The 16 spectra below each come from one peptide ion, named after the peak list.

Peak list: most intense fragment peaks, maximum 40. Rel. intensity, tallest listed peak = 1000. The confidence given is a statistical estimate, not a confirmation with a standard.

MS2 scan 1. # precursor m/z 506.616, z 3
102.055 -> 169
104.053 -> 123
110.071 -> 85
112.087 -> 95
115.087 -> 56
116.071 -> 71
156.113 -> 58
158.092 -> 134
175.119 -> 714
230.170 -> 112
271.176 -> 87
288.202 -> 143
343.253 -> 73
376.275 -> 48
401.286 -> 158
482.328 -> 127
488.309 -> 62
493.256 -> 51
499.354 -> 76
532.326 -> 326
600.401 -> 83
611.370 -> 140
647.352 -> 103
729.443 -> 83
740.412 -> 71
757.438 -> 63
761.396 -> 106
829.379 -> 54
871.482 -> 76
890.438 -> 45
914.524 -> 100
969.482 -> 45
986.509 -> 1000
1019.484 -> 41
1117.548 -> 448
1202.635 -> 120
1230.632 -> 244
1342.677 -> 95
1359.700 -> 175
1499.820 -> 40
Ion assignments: 175.119 = y1 | 288.202 = y2 | 401.286 = y3 | 532.326 = y4 | 647.352 = y5 | 761.396 = y6 | 890.438 = y7 | 1019.484 = y8 | 343.253 = b1 | 499.354 = b2 | 757.438 = b4 | 871.482 = b5 | 986.509 = b6 | 1117.548 = b7 | 1230.632 = b8 | 158.092 = y1-NH3 | 271.176 = y2-NH3 | 482.328 = b2-NH3 | 611.370 = b3-NH3 | 740.412 = b4-NH3 | 969.482 = b6-NH3 | 600.401 = a3 | 729.443 = a4 | 1202.635 = a8 | 102.055 = E immonium | 104.053 = M immonium | 112.087 = R-NH3 immonium | 230.170 = cleaved tag
Best match: [TMT6plex]-LREENDMLLR
Probability: 0.99

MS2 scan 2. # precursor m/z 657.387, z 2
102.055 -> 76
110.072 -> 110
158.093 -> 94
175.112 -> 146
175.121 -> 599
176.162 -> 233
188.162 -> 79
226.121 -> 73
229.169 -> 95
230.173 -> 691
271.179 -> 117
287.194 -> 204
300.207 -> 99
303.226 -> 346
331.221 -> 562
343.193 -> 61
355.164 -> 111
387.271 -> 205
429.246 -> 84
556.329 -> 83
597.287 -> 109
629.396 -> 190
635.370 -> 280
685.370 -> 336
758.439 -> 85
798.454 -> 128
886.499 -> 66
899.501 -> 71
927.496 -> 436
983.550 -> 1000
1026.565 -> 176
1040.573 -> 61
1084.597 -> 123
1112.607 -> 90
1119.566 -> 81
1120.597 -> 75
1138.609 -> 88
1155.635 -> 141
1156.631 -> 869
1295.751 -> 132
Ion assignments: 175.121 = y1 | 387.271 = y3 | 629.396 = y5 | 758.439 = y6 | 886.499 = y7 | 983.550 = y8 | 331.221 = b1 | 556.329 = b3 | 685.370 = b4 | 798.454 = b5 | 927.496 = b6 | 1026.565 = b7 | 158.093 = y1-NH3 | 271.179 = y2-NH3 | 303.226 = a1 | 899.501 = a6 | 597.287 = int. PQELE | 102.055 = E immonium
Best match: [TMT6plex]-TPQELEVLR
Probability: 0.99

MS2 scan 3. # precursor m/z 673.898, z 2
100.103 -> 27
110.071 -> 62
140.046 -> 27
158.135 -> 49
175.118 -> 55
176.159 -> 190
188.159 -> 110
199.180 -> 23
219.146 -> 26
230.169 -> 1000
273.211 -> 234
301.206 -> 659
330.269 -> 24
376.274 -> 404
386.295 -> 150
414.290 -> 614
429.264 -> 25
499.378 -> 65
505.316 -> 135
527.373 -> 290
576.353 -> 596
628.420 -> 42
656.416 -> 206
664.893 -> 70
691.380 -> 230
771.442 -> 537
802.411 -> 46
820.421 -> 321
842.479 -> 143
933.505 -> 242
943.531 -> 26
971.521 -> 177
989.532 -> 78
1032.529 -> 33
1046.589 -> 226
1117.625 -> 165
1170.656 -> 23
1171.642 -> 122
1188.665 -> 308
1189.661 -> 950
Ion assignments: 376.274 = y1 | 505.316 = y2 | 576.353 = y3 | 691.380 = y4 | 820.421 = y5 | 933.505 = y6 | 1046.589 = y7 | 301.206 = b1 | 414.290 = b2 | 527.373 = b3 | 656.416 = b4 | 771.442 = b5 | 842.479 = b6 | 971.521 = b7 | 802.411 = y5-H2O | 273.211 = a1 | 386.295 = a2 | 499.378 = a3 | 628.420 = a4 | 943.531 = a7 | 664.893 = p-H2O++ | 230.169 = cleaved tag
Best match: [TMT6plex]-ALIEDAEK[TMT6plex]
Probability: 0.99

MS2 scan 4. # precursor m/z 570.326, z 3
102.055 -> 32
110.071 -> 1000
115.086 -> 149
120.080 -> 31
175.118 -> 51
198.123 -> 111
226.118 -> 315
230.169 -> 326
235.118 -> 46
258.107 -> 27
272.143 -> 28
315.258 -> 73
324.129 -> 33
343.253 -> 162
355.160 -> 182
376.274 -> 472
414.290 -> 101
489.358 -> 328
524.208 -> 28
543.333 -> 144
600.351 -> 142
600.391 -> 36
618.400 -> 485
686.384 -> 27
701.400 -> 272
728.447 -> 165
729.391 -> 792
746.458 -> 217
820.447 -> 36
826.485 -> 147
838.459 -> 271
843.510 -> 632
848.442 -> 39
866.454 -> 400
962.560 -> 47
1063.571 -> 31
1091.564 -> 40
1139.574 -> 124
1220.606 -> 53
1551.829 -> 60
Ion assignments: 376.274 = y1 | 489.358 = y2 | 618.400 = y3 | 746.458 = y4 | 843.510 = y5 | 343.253 = b1 | 414.290 = b2 | 543.333 = b3 | 600.351 = b4 | 729.391 = b5 | 866.454 = b6 | 1091.564 = b8 | 1220.606 = b9 | 600.391 = y3-H2O | 728.447 = y4-H2O | 826.485 = y5-NH3 | 962.560 = y6-H2O | 848.442 = b6-H2O | 315.258 = a1 | 701.400 = a5 | 838.459 = a6 | 1063.571 = a8 | 198.123 = int. PQ-CO | 226.118 = int. PQ | 235.118 = int. HP | 258.107 = int. QE | 324.129 = int. GEH | 355.160 = int. PQE | 102.055 = E immonium | 110.071 = H immonium | 230.169 = cleaved tag
Best match: [TMT6plex]-IAEGEHPQEIK[TMT6plex]
Probability: 0.99

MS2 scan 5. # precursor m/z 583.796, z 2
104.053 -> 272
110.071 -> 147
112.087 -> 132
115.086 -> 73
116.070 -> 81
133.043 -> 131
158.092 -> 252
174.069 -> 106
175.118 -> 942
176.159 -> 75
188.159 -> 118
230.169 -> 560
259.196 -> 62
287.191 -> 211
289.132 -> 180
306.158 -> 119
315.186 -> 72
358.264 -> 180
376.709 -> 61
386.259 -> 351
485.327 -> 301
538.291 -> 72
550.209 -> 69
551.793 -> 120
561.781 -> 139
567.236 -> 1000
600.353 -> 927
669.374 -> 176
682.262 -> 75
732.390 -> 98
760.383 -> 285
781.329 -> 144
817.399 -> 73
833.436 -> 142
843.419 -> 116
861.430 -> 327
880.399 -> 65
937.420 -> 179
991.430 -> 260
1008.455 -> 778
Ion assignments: 175.118 = y1 | 306.158 = y2 | 567.236 = y4 | 682.262 = y5 | 781.329 = y6 | 880.399 = y7 | 287.191 = b1 | 386.259 = b2 | 485.327 = b3 | 600.353 = b4 | 760.383 = b5 | 861.430 = b6 | 158.092 = y1-NH3 | 289.132 = y2-NH3 | 550.209 = y4-NH3 | 843.419 = b6-H2O | 259.196 = a1 | 358.264 = a2 | 732.390 = a5 | 833.436 = a6 | 104.053 = M immonium | 112.087 = R-NH3 immonium | 133.043 = C(cam) immonium | 230.169 = cleaved tag
Best match: [TMT6plex]-GVVDC[Carbamidomethyl]TMR
Probability: 0.99

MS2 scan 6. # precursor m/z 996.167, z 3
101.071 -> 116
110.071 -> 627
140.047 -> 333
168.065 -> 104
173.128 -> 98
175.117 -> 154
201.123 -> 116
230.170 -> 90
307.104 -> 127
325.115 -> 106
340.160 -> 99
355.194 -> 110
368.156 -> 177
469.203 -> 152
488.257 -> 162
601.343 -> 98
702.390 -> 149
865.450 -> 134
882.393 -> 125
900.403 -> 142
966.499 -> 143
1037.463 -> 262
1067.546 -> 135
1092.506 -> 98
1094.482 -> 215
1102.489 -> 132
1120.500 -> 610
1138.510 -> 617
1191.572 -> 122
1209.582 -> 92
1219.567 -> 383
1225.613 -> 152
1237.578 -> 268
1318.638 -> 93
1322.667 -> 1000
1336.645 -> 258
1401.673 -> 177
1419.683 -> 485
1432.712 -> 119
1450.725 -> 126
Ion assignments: 175.117 = y1 | 488.257 = y4 | 601.343 = y5 | 702.390 = y6 | 865.450 = y7 | 966.499 = y8 | 1067.546 = y9 | 1225.613 = y11 | 1322.667 = y12 | 1450.725 = y13 | 368.156 = b3 | 469.203 = b4 | 900.403 = b8 | 1037.463 = b9 | 1138.510 = b10 | 1237.578 = b11 | 1336.645 = b12 | 1432.712 = y13-H2O | 882.393 = b8-H2O | 1120.500 = b10-H2O | 1219.567 = b11-H2O | 1318.638 = b12-H2O | 1419.683 = b13-H2O | 340.160 = a3 | 1209.582 = a11 | 173.128 = int. TV-CO | 201.123 = int. TV | 101.071 = Q immonium | 110.071 = H immonium
Best match: [Acetyl]-TSHTTTTQHTVVTVQPGTTTYTIGQQR
Probability: 0.99

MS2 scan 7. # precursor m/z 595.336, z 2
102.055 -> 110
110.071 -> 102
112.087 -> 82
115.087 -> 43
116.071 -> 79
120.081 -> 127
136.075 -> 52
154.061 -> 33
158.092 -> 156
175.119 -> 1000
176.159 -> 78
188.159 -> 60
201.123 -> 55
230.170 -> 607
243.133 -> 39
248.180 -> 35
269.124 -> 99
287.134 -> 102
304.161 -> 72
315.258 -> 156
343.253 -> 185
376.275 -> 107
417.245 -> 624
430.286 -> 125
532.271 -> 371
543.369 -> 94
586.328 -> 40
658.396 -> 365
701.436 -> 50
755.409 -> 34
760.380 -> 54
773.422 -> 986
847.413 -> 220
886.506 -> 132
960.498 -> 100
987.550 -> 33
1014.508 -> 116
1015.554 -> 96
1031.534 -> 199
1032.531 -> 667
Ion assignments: 175.119 = y1 | 304.161 = y2 | 417.245 = y3 | 532.271 = y4 | 760.380 = y6 | 847.413 = y7 | 343.253 = b1 | 430.286 = b2 | 543.369 = b3 | 658.396 = b4 | 773.422 = b5 | 886.506 = b6 | 1015.554 = b7 | 158.092 = y1-NH3 | 287.134 = y2-NH3 | 755.409 = b5-H2O | 315.258 = a1 | 987.550 = a7 | 586.328 = p-H2O++ | 201.123 = int. SL | 243.133 = int. IE | 102.055 = E immonium | 112.087 = R-NH3 immonium | 230.170 = cleaved tag
Best match: [TMT6plex]-LSLDDIER
Probability: 0.99

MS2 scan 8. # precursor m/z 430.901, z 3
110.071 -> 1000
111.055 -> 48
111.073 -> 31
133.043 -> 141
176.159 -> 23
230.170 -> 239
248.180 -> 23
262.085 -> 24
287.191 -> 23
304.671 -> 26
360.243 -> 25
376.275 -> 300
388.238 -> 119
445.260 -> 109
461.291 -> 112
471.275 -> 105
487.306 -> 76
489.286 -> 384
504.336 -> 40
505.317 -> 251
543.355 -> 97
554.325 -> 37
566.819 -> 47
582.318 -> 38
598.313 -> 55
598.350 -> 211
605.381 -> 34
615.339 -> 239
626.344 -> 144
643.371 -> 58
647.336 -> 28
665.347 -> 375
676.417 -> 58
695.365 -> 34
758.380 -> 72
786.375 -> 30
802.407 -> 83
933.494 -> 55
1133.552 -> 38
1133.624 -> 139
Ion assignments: 376.275 = y1 | 505.317 = y2 | 665.347 = y3 | 802.407 = y4 | 287.191 = b1 | 388.238 = b2 | 489.286 = b3 | 626.344 = b4 | 786.375 = b5 | 487.306 = y2-H2O | 647.336 = y3-H2O | 471.275 = b3-H2O | 304.671 = b4-H2O++ | 360.243 = a2 | 461.291 = a3 | 598.350 = a4 | 758.380 = a5 | 110.071 = H immonium | 133.043 = C(cam) immonium | 230.170 = cleaved tag | 111.073 = H immonium M+1
Best match: [TMT6plex]-GTTHC[Carbamidomethyl]EK[TMT6plex]
Probability: 0.99

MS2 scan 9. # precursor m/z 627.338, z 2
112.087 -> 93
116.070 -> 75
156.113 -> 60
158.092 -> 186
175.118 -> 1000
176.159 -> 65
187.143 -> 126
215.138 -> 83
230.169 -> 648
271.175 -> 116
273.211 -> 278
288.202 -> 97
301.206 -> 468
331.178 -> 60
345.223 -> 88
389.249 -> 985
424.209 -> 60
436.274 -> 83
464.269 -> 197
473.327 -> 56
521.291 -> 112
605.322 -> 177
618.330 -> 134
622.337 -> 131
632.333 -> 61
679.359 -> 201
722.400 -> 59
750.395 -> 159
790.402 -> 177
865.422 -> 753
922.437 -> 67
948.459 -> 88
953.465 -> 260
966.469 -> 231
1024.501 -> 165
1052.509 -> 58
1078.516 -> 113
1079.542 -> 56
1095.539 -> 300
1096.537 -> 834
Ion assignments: 175.118 = y1 | 288.202 = y2 | 389.249 = y3 | 632.333 = y6 | 790.402 = y8 | 953.465 = y9 | 301.206 = b1 | 464.269 = b2 | 521.291 = b3 | 622.337 = b4 | 679.359 = b5 | 750.395 = b6 | 865.422 = b7 | 966.469 = b8 | 158.092 = y1-NH3 | 271.175 = y2-NH3 | 948.459 = b8-H2O | 273.211 = a1 | 436.274 = a2 | 722.400 = a6 | 618.330 = p-H2O++ | 187.143 = int. TL-CO | 215.138 = int. TL | 112.087 = R-NH3 immonium | 230.169 = cleaved tag
Best match: [TMT6plex]-AYGTGADTLR
Probability: 0.99

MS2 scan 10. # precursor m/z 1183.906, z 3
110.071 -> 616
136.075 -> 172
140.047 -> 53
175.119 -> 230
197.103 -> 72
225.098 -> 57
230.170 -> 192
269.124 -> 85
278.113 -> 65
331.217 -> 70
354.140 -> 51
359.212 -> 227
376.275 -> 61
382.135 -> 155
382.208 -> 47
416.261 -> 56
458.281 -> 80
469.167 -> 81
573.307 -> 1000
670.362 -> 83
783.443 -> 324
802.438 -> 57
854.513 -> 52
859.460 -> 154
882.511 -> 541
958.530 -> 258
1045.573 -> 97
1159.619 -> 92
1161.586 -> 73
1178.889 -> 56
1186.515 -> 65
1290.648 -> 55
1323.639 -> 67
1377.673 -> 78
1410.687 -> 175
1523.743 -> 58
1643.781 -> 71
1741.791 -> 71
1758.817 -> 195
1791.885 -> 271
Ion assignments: 175.119 = y1 | 416.261 = y3 | 802.438 = y7 | 859.460 = y8 | 958.530 = y9 | 1323.639 = y12 | 1410.687 = y13 | 1791.885 = y17 | 359.212 = b1 | 458.281 = b2 | 573.307 = b3 | 670.362 = b4 | 783.443 = b5 | 882.511 = b6 | 1045.573 = b7 | 1159.619 = b8 | 1290.648 = b9 | 1643.781 = b12 | 1758.817 = b13 | 1741.791 = b13-NH3 | 331.217 = a1 | 854.513 = a6 | 197.103 = int. SH-CO | 225.098 = int. SH | 269.124 = int. PGN | 278.113 = int. YN | 354.140 = int. SHE | 382.135 = int. HED | 382.208 = int. PGNI | 469.167 = int. SHED | 110.071 = H immonium | 136.075 = Y immonium | 230.170 = cleaved tag
Best match: [TMT6plex]-EVDPLVYNMSHEDPGNISYSDVGGLSEQIR
Probability: 0.99

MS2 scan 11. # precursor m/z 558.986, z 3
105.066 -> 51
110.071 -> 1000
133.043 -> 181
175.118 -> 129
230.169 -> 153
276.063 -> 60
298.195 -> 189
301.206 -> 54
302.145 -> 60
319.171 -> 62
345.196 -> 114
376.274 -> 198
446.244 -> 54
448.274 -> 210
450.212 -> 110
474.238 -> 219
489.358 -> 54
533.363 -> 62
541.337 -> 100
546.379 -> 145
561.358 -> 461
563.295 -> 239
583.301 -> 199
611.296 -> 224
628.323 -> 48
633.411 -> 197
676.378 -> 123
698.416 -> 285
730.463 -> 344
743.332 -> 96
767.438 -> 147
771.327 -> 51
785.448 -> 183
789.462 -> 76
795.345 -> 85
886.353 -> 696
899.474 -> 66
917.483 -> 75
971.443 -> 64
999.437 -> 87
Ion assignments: 376.274 = y1 | 489.358 = y2 | 546.379 = y3 | 633.411 = y4 | 730.463 = y5 | 301.206 = b1 | 448.274 = b2 | 561.358 = b3 | 698.416 = b4 | 785.448 = b5 | 767.438 = b5-H2O | 533.363 = a3 | 110.071 = H immonium | 133.043 = C(cam) immonium | 230.169 = cleaved tag
Best match: [TMT6plex]-AFLHSC[Carbamidomethyl]PSGLK[TMT6plex]
Probability: 0.99

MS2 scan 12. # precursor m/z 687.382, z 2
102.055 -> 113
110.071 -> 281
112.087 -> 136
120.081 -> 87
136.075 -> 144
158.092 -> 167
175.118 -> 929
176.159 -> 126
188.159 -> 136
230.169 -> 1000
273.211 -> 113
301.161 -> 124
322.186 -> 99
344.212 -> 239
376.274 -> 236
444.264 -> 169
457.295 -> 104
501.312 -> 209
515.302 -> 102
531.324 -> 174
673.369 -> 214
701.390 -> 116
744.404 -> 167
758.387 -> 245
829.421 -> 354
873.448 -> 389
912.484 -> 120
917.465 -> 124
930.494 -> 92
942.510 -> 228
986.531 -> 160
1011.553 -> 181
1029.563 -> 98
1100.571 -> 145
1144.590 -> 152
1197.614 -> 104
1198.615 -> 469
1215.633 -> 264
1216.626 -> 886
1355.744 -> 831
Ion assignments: 175.118 = y1 | 501.312 = y4 | 701.390 = y6 | 917.465 = y8 | 344.212 = b1 | 457.295 = b2 | 673.369 = b4 | 744.404 = b5 | 873.448 = b6 | 986.531 = b7 | 1100.571 = b8 | 158.092 = y1-NH3 | 102.055 = E immonium | 112.087 = R-NH3 immonium | 230.169 = cleaved tag
Best match: [TMT6plex]-NLSEAELNVR
Probability: 0.99

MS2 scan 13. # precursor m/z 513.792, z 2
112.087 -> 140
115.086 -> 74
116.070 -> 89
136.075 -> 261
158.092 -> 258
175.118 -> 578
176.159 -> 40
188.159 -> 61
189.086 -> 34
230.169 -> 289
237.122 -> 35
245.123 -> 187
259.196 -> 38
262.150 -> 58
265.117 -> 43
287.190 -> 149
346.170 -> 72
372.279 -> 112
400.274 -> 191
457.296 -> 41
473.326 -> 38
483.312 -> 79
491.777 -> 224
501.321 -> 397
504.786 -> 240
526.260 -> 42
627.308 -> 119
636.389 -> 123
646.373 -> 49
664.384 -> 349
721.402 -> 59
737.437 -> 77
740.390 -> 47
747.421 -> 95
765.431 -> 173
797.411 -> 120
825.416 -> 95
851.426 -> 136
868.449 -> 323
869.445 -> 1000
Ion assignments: 175.118 = y1 | 262.150 = y2 | 526.260 = y4 | 627.308 = y5 | 740.390 = y6 | 287.190 = b1 | 400.274 = b2 | 501.321 = b3 | 664.384 = b4 | 765.431 = b5 | 158.092 = y1-NH3 | 245.123 = y2-NH3 | 346.170 = y3-NH3 | 483.312 = b3-H2O | 646.373 = b4-H2O | 747.421 = b5-H2O | 259.196 = a1 | 372.279 = a2 | 473.326 = a3 | 636.389 = a4 | 737.437 = a5 | 504.786 = p-H2O++ | 189.086 = int. TS | 237.122 = int. TY-CO | 265.117 = int. TY | 112.087 = R-NH3 immonium | 136.075 = Y immonium | 230.169 = cleaved tag
Best match: [TMT6plex]-GITYTSR
Probability: 0.99

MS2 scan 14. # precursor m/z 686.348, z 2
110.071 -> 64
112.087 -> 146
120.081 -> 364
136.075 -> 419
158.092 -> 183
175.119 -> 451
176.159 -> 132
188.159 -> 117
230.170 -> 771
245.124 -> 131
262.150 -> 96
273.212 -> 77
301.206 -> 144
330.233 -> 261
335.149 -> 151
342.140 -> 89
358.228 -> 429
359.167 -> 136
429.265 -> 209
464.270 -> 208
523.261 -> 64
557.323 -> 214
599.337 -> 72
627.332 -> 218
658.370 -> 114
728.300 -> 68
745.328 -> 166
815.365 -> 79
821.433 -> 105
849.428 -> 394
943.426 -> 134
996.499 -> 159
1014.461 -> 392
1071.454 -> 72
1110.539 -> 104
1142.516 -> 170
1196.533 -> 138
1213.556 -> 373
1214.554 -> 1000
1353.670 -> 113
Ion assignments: 175.119 = y1 | 262.150 = y2 | 523.261 = y4 | 815.365 = y6 | 943.426 = y7 | 1014.461 = y8 | 358.228 = b1 | 429.265 = b2 | 557.323 = b3 | 849.428 = b5 | 996.499 = b6 | 1110.539 = b7 | 158.092 = y1-NH3 | 245.124 = y2-NH3 | 359.167 = y3-NH3 | 335.149 = y5-NH3++ | 330.233 = a1 | 821.433 = a5 | 112.087 = R-NH3 immonium | 120.081 = F immonium | 136.075 = Y immonium | 230.170 = cleaved tag
Best match: [TMT6plex]-QAQEYFNSR
Probability: 0.99

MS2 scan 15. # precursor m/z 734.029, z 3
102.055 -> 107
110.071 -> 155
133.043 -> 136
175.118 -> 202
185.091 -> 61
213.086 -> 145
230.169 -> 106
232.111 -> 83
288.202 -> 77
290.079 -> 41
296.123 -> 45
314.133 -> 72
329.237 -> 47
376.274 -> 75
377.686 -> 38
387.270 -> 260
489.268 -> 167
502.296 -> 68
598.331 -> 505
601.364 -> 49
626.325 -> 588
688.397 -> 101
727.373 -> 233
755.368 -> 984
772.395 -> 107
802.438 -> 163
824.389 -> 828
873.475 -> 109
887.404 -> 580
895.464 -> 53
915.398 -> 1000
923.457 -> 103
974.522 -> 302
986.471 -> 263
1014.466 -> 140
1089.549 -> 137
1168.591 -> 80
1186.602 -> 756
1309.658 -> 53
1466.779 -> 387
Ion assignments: 175.118 = y1 | 288.202 = y2 | 387.270 = y3 | 502.296 = y4 | 601.364 = y5 | 688.397 = y6 | 802.438 = y7 | 873.475 = y8 | 974.522 = y9 | 1089.549 = y10 | 1186.602 = y11 | 329.237 = b1 | 489.268 = b2 | 626.325 = b3 | 755.368 = b4 | 915.398 = b5 | 1014.466 = b6 | 1168.591 = y11-H2O | 598.331 = a3 | 727.373 = a4 | 887.404 = a5 | 986.471 = a6 | 185.091 = int. PD-CO | 213.086 = int. PD | 290.079 = int. EC[Carbamidomethyl] | 296.123 = int. PDT-H2O | 314.133 = int. PDT | 102.055 = E immonium | 110.071 = H immonium | 133.043 = C(cam) immonium | 230.169 = cleaved tag
Best match: [TMT6plex]-VC[Carbamidomethyl]HEC[Carbamidomethyl]VPDTANSVDVLR
Probability: 0.99

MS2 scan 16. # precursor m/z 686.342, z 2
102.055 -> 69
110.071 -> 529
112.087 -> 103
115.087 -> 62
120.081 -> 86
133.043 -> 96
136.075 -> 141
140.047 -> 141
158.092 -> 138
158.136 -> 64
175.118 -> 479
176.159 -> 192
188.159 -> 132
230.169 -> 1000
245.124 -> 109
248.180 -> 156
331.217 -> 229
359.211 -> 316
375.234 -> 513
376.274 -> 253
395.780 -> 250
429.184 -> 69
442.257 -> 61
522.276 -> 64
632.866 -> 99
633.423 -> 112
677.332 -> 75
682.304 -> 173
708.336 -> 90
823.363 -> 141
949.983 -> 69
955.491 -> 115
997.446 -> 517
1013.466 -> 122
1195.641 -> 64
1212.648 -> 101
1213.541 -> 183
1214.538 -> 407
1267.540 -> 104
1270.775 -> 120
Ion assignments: 175.118 = y1 | 375.234 = y3 | 1013.466 = y8 | 359.211 = b1 | 522.276 = b2 | 682.304 = b3 | 997.446 = b6 | 158.092 = y1-NH3 | 245.124 = y2-NH3 | 331.217 = a1 | 677.332 = p-H2O++ | 102.055 = E immonium | 112.087 = R-NH3 immonium | 133.043 = C(cam) immonium | 136.075 = Y immonium | 230.169 = cleaved tag
Best match: [TMT6plex]-EYC[Carbamidomethyl]ISDLSR
Probability: 0.98

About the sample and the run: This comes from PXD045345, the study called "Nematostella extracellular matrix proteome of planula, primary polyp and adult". The sample derives from Nematostella vectensis. Peptides were generated by digestion with trypsin. Instrument = Q Exactive.